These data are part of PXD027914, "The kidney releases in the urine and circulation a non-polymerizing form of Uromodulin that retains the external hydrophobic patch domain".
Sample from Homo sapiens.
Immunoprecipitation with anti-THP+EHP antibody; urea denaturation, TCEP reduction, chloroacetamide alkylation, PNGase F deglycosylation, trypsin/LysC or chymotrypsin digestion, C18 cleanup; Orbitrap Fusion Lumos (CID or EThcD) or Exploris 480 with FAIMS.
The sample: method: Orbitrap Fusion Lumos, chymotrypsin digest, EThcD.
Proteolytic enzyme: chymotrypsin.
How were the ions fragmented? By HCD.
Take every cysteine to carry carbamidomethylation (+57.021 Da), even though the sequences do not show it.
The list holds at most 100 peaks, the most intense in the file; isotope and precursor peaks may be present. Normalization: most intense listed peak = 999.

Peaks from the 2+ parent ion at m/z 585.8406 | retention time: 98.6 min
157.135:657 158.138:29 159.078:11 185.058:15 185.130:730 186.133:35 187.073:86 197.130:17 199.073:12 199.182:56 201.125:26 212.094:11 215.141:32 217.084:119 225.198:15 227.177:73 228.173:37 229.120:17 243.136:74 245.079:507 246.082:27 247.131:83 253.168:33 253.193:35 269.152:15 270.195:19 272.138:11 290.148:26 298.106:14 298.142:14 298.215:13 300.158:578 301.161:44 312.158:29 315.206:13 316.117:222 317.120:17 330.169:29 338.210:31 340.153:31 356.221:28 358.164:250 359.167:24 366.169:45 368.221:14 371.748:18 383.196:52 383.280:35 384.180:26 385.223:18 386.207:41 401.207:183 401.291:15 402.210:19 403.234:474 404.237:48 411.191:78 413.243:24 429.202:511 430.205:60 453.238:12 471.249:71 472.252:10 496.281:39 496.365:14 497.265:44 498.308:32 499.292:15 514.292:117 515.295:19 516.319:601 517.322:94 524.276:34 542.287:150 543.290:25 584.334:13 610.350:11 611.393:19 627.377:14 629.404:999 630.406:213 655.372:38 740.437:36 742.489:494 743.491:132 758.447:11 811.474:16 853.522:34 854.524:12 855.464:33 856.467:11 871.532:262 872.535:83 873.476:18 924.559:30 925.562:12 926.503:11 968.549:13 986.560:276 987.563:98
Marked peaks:
247.131 → y2
403.234 → y3
516.319 → y4
629.404 → y5
315.206 → y5 2+
742.489 → y6
371.748 → y6 2+
871.532 → y7
986.560 → y8
185.130 → b2
300.158 → b3
429.202 → b4
542.287 → b5
655.372 → b6
924.559 → b8
229.120 → y2-H2O
385.223 → y3-H2O
386.207 → y3-NH3
498.308 → y4-H2O
499.292 → y4-NH3
611.393 → y5-H2O
853.522 → y7-H2O
968.549 → y8-H2O
411.191 → b4-H2O
524.276 → b5-H2O
157.135 → a2
401.207 → a4
514.292 → a5
627.377 → a6
159.078 → AD-CO internal
187.073 → AD internal
199.182 → II-CO internal
215.141 → EI-CO internal
217.084 → DE-CO internal
227.177 → II internal
243.136 → EI internal
245.079 → DE internal
270.195 → IR internal
272.138 → RD internal
298.106 → ADE-H2O internal
316.117 → ADE internal
338.210 → EII-H2O internal
340.153 → DEI-H2O internal
356.221 → EII internal
358.164 → DEI internal
383.280 → IIR internal
471.249 → DEII internal
496.365 → IIIR internal
158.138 → a2 13C
186.133 → b2 13C
246.082 → DE internal 13C
301.161 → b3 13C
317.120 → ADE internal 13C
359.167 → DEI internal 13C
402.210 → a4 13C
404.237 → y3 13C
430.205 → b4 13C
472.252 → DEII internal 13C
515.295 → a5 13C
517.322 → y4 13C
543.290 → b5 13C
630.406 → y5 13C
743.491 → y6 13C
854.524 → y7-H2O 13C
872.535 → y7 13C
925.562 → b8 13C
987.563 → y8 13C
Sequence: LADEIIIRDL
Reliability: 99%
Monoisotopic mass: 1169.6656 Da | Mass error: +0.9 ppm | Cleavages seen: 7 of 9 | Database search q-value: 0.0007 | Protein's organism: Homo sapiens | Observed mass: 1169.667 Da